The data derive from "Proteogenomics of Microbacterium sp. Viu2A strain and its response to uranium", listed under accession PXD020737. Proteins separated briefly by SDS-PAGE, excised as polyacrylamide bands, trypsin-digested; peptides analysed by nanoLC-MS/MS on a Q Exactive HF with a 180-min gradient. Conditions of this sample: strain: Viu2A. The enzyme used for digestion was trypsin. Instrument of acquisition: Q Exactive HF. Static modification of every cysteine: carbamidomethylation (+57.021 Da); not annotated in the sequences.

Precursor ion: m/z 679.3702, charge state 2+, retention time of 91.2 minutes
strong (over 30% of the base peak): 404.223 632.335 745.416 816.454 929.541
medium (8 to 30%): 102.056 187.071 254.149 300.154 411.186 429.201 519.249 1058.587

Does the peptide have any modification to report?
Nope.

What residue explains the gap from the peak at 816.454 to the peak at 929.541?
Gap: 113.087 | Match: leucine or isoleucine (L/I) | Residue mass: 113.084

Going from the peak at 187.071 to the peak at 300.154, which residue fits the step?
A gap of 113.083 fits leucine or isoleucine (L/I), residue mass 113.084.

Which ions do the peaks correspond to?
{"y4+": 404.22, "y5+ +D": 519.25, "y6+ +I": 632.34, "y7+ +I": 745.42, "y8+ +A": 816.45, "y9+ +I": 929.54, "y10+ +E": 1058.59, "b2+ +EG": 187.07, "b3+ +I": 300.15, "b4+ +E": 429.20, "b4-H2O+": 411.19, "a1+": 102.06}

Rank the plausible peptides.
EGIEIAIIDTAGR - firm

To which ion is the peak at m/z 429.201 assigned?
m/z 429.201 = b4+; the first 4 residues (EGIE), charge 1+.

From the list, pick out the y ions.
y4, y5, y6, y7, y8, y9 and y10.

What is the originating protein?
Signal recognition particle receptor FtsY (ftsY, A0A4Y4B6J2, Microbacterium maritypicum), residues 172 to 184.

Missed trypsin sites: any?
No missed sites.